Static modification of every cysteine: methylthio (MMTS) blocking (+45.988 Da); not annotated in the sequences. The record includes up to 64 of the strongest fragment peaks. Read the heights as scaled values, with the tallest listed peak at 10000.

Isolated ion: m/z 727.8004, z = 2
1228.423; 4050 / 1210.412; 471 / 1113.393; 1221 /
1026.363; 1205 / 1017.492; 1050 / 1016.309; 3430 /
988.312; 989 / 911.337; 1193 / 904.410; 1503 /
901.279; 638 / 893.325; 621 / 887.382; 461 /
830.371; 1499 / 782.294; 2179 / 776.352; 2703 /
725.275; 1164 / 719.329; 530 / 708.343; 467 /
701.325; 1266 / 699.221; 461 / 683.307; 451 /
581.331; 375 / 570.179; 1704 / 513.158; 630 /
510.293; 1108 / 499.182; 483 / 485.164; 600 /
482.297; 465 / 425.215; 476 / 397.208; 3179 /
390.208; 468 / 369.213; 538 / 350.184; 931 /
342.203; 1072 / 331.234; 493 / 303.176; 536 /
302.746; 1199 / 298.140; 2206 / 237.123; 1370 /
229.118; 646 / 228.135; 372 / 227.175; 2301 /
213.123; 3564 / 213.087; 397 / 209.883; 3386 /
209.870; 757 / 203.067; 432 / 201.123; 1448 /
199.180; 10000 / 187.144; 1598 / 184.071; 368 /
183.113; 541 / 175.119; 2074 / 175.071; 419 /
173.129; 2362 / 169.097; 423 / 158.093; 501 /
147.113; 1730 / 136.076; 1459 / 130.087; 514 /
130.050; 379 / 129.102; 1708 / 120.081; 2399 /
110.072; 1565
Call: IIDSDEGPECHPP [firm]
Modifications: only the fixed ones
Theoretical neutral mass: 1453.5854 Da
Error: +0.6 ppm
Backbone bonds with an ion: 9 of 12
Species: Homo sapiens
Measured neutral mass: 1453.586 Da
Cleavage: one end was not made by the enzyme
Order not shown by the fragments: P8-E9
Fragment annotation: 110.07 = immonium H, 199.18 = a2, 213.12 = y2, 227.18 = b2, 342.20 = b3, 350.18 = y3, 499.18 = y4, 513.16 = internal PECH, 725.28 = y6, 782.29 = y7, 893.33 = y8-H2O, 911.34 = y8, 1026.36 = y9, 1113.39 = y10, 1210.41 = y11-H2O, 1228.42 = y11

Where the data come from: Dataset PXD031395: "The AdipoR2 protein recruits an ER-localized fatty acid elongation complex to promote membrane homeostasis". The study's record names Caenorhabditis elegans and Homo sapiens. Conditions of this sample: strain: HEK293; material: cells; genotype: HA::AdipoR2 stable expression; extract: anti-HA immunoprecipitate; method: Q Exactive HF, HCD. The protease here was trypsin. Method used for fragmentation: HCD.